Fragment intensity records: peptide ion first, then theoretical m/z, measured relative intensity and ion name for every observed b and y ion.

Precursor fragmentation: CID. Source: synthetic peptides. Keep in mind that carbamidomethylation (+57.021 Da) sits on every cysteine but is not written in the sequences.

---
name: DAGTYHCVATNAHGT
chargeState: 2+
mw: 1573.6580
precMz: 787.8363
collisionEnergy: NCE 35
MZ: [244.093, 314.146, 345.140, 385.183, 499.226, 508.204, 534.238, 538.727, 595.748, 600.274, 615.770, 631.267, 645.263, 666.294, 671.311, 694.804, 699.796, 728.307, 730.323, 770.379, 805.293, 904.362, 930.410, 975.399, 1067.469, 1076.447, 1190.490, 1230.532, 1261.527, 1331.580, 1388.601]
y: [10, 130, 50, 50, 90, 30, 180, 20, 10, 240, 150, 110, 280, 110, 430, 300, 890, 960, 1000, 750, 150, 290, 450, 300, 420, 140, 140, 100, 720, 10, 10]
ion: ["b3", "y3", "b4", "y4", "y5", "b5", "y10++", "b10++", "b11++", "y6", "y11++", "b12++", "b6", "y12++", "y7", "y13++", "b13++", "b14++", "y14++", "y8", "b7", "b8", "y9", "b9", "y10", "b10", "b11", "y11", "b12", "y12", "y13"]

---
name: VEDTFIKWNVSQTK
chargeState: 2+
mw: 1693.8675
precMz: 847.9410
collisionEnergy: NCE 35
MZ: [248.160, 344.145, 376.219, 417.224, 445.193, 463.251, 495.772, 552.314, 562.320, 592.261, 616.819, 625.848, 660.335, 676.362, 705.345, 733.886, 774.888, 798.407, 833.440, 862.442, 990.537, 1019.520, 1103.621, 1133.563, 1232.631, 1250.689, 1319.663, 1351.737, 1447.722, 1466.764, 1548.769]
y: [40, 80, 40, 10, 110, 280, 40, 40, 110, 160, 20, 40, 40, 890, 190, 610, 30, 130, 50, 920, 1000, 150, 550, 80, 190, 180, 50, 40, 70, 50, 40]
ion: ["y2", "b3", "y3", "b7++", "b4", "y4", "y8++", "y9++", "y5", "b5", "b10++", "y10++", "b11++", "y6", "b6", "y12++", "b13++", "y13++", "b7", "y7", "y8", "b8", "y9", "b9", "b10", "y10", "b11", "y11", "b12", "y12", "b13"]

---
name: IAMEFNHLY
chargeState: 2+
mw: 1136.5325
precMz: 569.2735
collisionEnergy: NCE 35
MZ: [182.081, 185.128, 295.165, 316.169, 422.195, 432.224, 445.212, 477.213, 478.737, 512.732, 546.267, 592.280, 693.336, 706.323, 822.378, 843.382, 953.419, 956.466, 1024.456]
y: [80, 200, 50, 70, 60, 110, 180, 900, 230, 60, 280, 60, 550, 40, 460, 120, 1000, 240, 200]
ion: ["y1", "b2", "y2", "b3", "b7++", "y3", "b4", "y7++", "b8++", "y8++", "y4", "b5", "y5", "b6", "y6", "b7", "y7", "b8", "y8"]

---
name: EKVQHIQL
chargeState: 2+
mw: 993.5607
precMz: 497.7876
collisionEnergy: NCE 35
MZ: [243.140, 258.145, 260.160, 357.213, 368.211, 373.245, 432.240, 433.266, 485.272, 510.303, 622.331, 638.362, 735.415, 737.430, 863.473]
y: [286, 71, 286, 214, 143, 214, 1000, 357, 357, 571, 357, 643, 571, 571, 71]
ion: ["b4++", "b2", "y2", "b3", "b6++", "y3", "b7++", "y7++", "b4", "y4", "b5", "y5", "b6", "y6", "b7"]

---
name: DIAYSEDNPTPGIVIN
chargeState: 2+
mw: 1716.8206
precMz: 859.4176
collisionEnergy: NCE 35
MZ: [246.145, 300.155, 345.213, 458.297, 463.219, 550.251, 612.372, 679.293, 713.419, 794.320, 810.472, 908.363, 924.515, 1005.416, 1039.542, 1106.464, 1168.584, 1255.616, 1260.538, 1373.622, 1418.680, 1472.690, 1585.774]
y: [35, 94, 129, 24, 165, 59, 1000, 129, 59, 247, 494, 318, 200, 47, 118, 976, 71, 400, 24, 506, 82, 435, 59]
ion: ["y2", "b3", "y3", "y4", "b4", "b5", "y6", "b6", "y7", "b7", "y8", "b8", "y9", "b9", "y10", "b10", "y11", "y12", "b12", "b13", "y13", "b14", "b15"]

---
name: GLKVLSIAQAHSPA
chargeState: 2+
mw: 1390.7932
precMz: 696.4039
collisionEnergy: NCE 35
MZ: [274.140, 299.208, 341.169, 356.242, 391.760, 397.711, 398.276, 411.199, 441.227, 455.790, 482.236, 491.308, 511.360, 547.304, 559.838, 598.392, 603.354, 610.294, 611.351, 651.880, 667.893, 681.331, 711.476, 782.513, 794.416, 881.448, 910.572, 981.609, 994.532, 1093.600, 1118.668, 1205.700, 1221.695]
y: [130, 80, 50, 30, 10, 20, 500, 140, 20, 30, 160, 20, 610, 100, 170, 280, 1000, 310, 490, 960, 90, 840, 450, 280, 320, 1000, 220, 220, 870, 500, 350, 680, 10]
ion: ["y3", "b3", "y7++", "b7++", "b8++", "y8++", "b4", "y4", "y9++", "b9++", "y5", "b10++", "b5", "y11++", "b11++", "b6", "b12++", "y6", "y12++", "b13++", "y13++", "y7", "b7", "b8", "y8", "y9", "b9", "b10", "y10", "y11", "b11", "b12", "y12"]

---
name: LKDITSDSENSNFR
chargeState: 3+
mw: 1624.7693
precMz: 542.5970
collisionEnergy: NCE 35
MZ: [175.119, 242.186, 319.156, 322.187, 357.213, 383.678, 387.206, 427.194, 430.722, 436.230, 470.297, 484.707, 495.243, 523.262, 528.223, 552.264, 571.345, 578.747, 595.780, 635.289, 637.305, 652.802, 658.377, 692.802, 726.336, 756.850, 766.348, 773.404, 853.380, 860.436, 989.479]
y: [143, 95, 95, 190, 95, 48, 143, 190, 95, 381, 286, 286, 571, 619, 143, 190, 286, 381, 95, 143, 1000, 95, 143, 143, 95, 48, 143, 238, 95, 143, 143]
ion: ["y1", "b2", "y5++", "y2", "b3", "y6++", "b7++", "y7++", "b8++", "y3", "b4", "y8++", "b9++", "y4", "y9++", "b10++", "b5", "y10++", "b11++", "y11++", "y5", "b12++", "b6", "y12++", "b13++", "y13++", "y6", "b7", "y7", "b8", "b9"]

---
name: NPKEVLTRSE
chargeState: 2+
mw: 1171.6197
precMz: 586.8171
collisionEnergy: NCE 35
MZ: [212.103, 340.198, 341.200, 391.194, 469.241, 481.269, 492.241, 513.291, 529.796, 568.309, 605.325, 681.393, 704.394, 782.441, 833.436, 938.542, 961.531, 1025.574]
y: [20, 40, 10, 50, 220, 1000, 130, 110, 450, 350, 160, 50, 250, 40, 420, 20, 50, 60]
ion: ["b2", "b3", "b6++", "y3", "b4", "y8++", "y4", "b9++", "y9++", "b5", "y5", "b6", "y6", "b7", "y7", "b8", "y8", "b9"]

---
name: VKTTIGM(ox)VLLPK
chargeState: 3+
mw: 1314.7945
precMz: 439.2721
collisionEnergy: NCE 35
MZ: [147.113, 228.171, 235.670, 244.166, 272.179, 285.205, 300.689, 329.218, 357.250, 358.722, 374.207, 387.233, 423.741, 430.266, 443.775, 470.334, 480.283, 494.299, 536.825, 543.350, 544.823, 569.402, 585.352, 600.372, 608.870, 716.438, 747.407, 773.459, 846.475, 886.543, 959.559]
y: [85, 170, 64, 489, 64, 64, 21, 128, 553, 362, 277, 1000, 319, 128, 43, 830, 128, 43, 170, 447, 660, 724, 106, 170, 575, 85, 128, 213, 106, 21, 43]
ion: ["y1", "b2", "y4++", "y2", "b5++", "y5++", "b6++", "b3", "y3", "y6++", "b7++", "y7++", "b8++", "b4", "y8++", "y4", "b9++", "y9++", "b10++", "b5", "y10++", "y5", "b11++", "b6", "y11++", "y6", "b7", "y7", "b8", "y8", "b9"]

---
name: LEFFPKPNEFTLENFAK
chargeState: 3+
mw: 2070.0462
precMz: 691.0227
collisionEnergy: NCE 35
MZ: [243.134, 390.202, 479.261, 485.256, 537.271, 608.304, 625.316, 655.325, 675.840, 719.372, 721.388, 732.382, 767.899, 796.903, 822.436, 841.433, 914.967, 927.459, 962.978, 969.504, 979.488, 1102.557]
y: [80, 40, 20, 20, 50, 70, 20, 10, 30, 10, 80, 20, 300, 10, 80, 170, 1000, 20, 30, 20, 30, 20]
ion: ["b2", "b3", "y4", "y8++", "b4", "y5", "b10++", "y11++", "b11++", "y12++", "y6", "b12++", "y13++", "b13++", "y7", "y14++", "y15++", "b15++", "b16++", "y8", "y16++", "b9"]

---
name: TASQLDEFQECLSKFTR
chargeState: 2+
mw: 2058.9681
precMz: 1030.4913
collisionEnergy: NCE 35
MZ: [388.183, 423.235, 501.267, 551.330, 616.294, 638.362, 658.327, 722.848, 745.336, 751.446, 780.362, 836.904, 892.405, 892.912, 900.933, 911.477, 943.435, 944.449, 979.967, 1020.463, 1040.519, 1149.506, 1168.578, 1309.536, 1315.646, 1422.621, 1444.689, 1509.653, 1559.716, 1637.748, 1672.800, 1784.816, 1885.864, 1887.891]
y: [30, 260, 50, 200, 130, 470, 30, 90, 70, 210, 120, 300, 270, 240, 130, 690, 20, 1000, 100, 30, 440, 120, 590, 30, 690, 40, 680, 40, 500, 60, 160, 50, 40, 20]
ion: ["b4", "y3", "b5", "y4", "b6", "y5", "y10++", "y11++", "b7", "y6", "y12++", "y13++", "b8", "b15++", "y14++", "y7", "b16++", "y15++", "y16++", "b9", "y8", "b10", "y9", "b11", "y10", "b12", "y11", "b13", "y12", "b14", "y13", "b15", "b16", "y15"]